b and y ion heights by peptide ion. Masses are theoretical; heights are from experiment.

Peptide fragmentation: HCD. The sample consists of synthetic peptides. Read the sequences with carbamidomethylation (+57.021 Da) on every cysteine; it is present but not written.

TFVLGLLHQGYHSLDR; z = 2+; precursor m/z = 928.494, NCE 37
175.119:35.7 = y1
249.123:100.0 = b2
348.192:26.0 = b3
403.230:4.1 = y3
490.262:9.9 = y4
518.297:11.2 = b5
556.765:13.8 = y9(2+)
627.321:14.4 = y5
631.381:6.1 = b6
754.902:7.5 = y13(2+)
790.384:8.3 = y6
804.436:4.7 = y14(2+)
847.406:38.8 = y7
975.464:30.9 = y8
1009.583:4.2 = b9
1112.523:46.3 = y9
1225.607:29.4 = y10
1338.691:8.4 = y11
1395.713:26.1 = y12
1508.797:13.8 = y13

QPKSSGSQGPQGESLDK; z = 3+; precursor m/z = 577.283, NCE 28
147.113:7.8 = y1
226.119:8.9 = b2
262.140:12.2 = y2
336.669:3.7 = b7(2+)
375.224:3.6 = y3
388.693:1.7 = y7(2+)
400.698:0.7 = b8(2+)
429.209:7.6 = b9(2+)
437.219:100.0 = y8(2+)
462.256:16.5 = y4
465.730:59.1 = y9(2+)
477.736:3.9 = b10(2+)
529.759:6.6 = y10(2+)
541.765:1.7 = b11(2+)
573.275:2.0 = y11(2+)
585.299:1.7 = b6
591.298:8.7 = y5
648.320:77.8 = y6
672.331:8.2 = b7
678.313:2.5 = b14(2+)
752.866:1.9 = y15(2+)
776.378:17.7 = y7
792.368:0.8 = b16(2+)
800.390:6.0 = b8
801.392:4.2 = y16(2+)
857.411:9.2 = b9
873.431:59.2 = y8
930.453:56.7 = y9

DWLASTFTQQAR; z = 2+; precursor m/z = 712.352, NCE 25
175.119:4.3 = y1
246.156:5.8 = y2
302.114:100.0 = b2
374.215:7.5 = y3
375.698:0.4 = y6(2+)
415.198:54.9 = b3
426.222:0.6 = y7(2+)
469.738:1.5 = y8(2+)
486.235:24.3 = b4
502.273:8.9 = y4
505.257:0.8 = y9(2+)
561.799:7.7 = y10(2+)
573.267:5.7 = b5
603.321:22.3 = y5
654.838:0.2 = y11(2+)
674.314:1.4 = b6
750.389:27.3 = y6
821.383:1.3 = b7
851.437:26.4 = y7
922.430:1.6 = b8
938.469:68.1 = y8
1009.506:68.4 = y9
1050.489:0.4 = b9
1122.590:22.3 = y10
1178.548:0.6 = b10
1249.585:0.5 = b11

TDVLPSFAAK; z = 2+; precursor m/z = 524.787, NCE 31
147.113:18.5 = y1
217.082:41.9 = b2
218.150:2.9 = y2
289.187:3.1 = y3
310.674:5.9 = y6(2+)
316.150:49.1 = b3
429.234:5.3 = b4
523.287:4.3 = y5
620.340:100.0 = y6
733.424:31.2 = y7
832.493:26.1 = y8
947.520:5.9 = y9